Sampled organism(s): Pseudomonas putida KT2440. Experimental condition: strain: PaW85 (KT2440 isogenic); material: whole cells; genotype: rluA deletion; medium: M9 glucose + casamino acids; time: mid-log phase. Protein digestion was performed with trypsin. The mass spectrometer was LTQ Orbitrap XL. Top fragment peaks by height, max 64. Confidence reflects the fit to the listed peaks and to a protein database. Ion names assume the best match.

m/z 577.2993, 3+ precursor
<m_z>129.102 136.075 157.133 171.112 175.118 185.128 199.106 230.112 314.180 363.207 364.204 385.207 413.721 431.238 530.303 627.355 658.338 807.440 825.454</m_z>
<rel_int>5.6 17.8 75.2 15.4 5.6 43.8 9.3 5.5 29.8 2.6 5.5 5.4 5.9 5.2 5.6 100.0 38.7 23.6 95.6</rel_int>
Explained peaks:
  627.355 y5
  825.454 y7
  157.133 a2
  185.128 b2
  314.180 y5^2
  807.440 y7-H2O
  136.075 imm. Y
  171.112 PT-CO internal
  199.106 PT internal
  175.118 y1
  530.303 y4
  230.112 TQ internal
  385.207 b4
  431.238 y3
Matches:
  AIEAAGYTQPTPVQQR, probability 90%
Formula: C75H120N22O25
Monoisotopic mass: 1728.8795 Da
Bond coverage: 7 of 15
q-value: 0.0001
From protein: ATP-dependent RNA helicase RhlE (rhlE, Q88D48)
Measured neutral mass: 1728.876 Da
Residues whose order the peaks leave open: A1-I2, E3-A4, A5-Q9, P10-T11